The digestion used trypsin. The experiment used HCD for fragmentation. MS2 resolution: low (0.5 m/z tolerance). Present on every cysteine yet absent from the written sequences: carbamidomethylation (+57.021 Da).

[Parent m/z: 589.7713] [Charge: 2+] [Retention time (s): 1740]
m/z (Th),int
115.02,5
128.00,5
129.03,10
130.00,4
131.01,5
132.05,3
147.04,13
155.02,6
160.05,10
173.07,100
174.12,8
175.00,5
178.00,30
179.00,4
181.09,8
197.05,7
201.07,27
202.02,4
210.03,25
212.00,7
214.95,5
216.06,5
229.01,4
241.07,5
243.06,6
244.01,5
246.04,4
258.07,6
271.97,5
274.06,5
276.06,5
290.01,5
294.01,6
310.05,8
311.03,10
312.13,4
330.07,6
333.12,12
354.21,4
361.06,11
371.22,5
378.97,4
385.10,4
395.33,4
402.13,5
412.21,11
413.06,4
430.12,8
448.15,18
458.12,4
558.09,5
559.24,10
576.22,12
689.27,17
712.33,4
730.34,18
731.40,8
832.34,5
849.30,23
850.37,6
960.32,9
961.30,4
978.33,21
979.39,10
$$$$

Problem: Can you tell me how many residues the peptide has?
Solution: 10 residues in total.

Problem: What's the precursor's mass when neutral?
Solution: Taking the proton mass 1.00728 off the m/z and then multiplying by 2 gives 1177.528 Da.

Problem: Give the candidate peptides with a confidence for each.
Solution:
1) SLECLQDGEK, 99%

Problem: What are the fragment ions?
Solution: 147.04 y1 +K | 276.06 y2 +E | 333.12 y3 +G | 448.15 y4 +D | 576.22 y5 +Q | 689.27 y6 +L | 849.30 y7 +C | 978.33 y8 +E | 201.07 b2 +SL | 330.07 b3 +E | 129.03 y1-H2O | 258.07 y2-H2O | 430.12 y4-H2O | 559.24 y5-NH3 | 832.34 y7-NH3 | 960.32 y8-H2O | 173.07 a2 | 850.37 y7 isotope | 979.39 y8 isotope

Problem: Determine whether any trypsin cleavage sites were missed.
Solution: No missed sites.